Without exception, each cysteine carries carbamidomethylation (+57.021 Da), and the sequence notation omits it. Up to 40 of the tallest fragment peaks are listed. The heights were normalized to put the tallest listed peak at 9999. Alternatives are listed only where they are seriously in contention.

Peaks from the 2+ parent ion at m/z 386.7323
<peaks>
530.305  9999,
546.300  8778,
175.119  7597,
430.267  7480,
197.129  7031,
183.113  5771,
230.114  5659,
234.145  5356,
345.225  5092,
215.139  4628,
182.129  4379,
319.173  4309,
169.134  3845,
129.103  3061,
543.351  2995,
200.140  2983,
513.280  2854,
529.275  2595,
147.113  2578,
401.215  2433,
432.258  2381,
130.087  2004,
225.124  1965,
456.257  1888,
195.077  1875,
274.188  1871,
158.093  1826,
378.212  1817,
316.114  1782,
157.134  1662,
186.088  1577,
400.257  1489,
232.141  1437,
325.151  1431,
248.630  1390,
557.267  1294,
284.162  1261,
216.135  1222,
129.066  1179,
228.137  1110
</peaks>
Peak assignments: 147.11 (y1), 234.15 (y2), 430.27 (y4), 543.35 (y5), 230.11 (b2), 129.10 (y1-H2O), 130.09 (y1-NH3), 216.14 (y2-H2O), 284.16 (PVS internal)
Top candidate: TQIPVSK (95%)
Modifications: none; Chemical formula: C34H61N9O11; Monoisotopic mass: 771.4491 Da; Precursor mass error: +1.3 ppm; Precursor neutral mass: 771.450 Da; Order taken from the database: T1-Q2, P4-V5

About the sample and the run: This one is from Moorella thermoacetica ATCC 39073. Digested with trypsin. Instrument used: Orbitrap Fusion Lumos. Fragmentation used: HCD.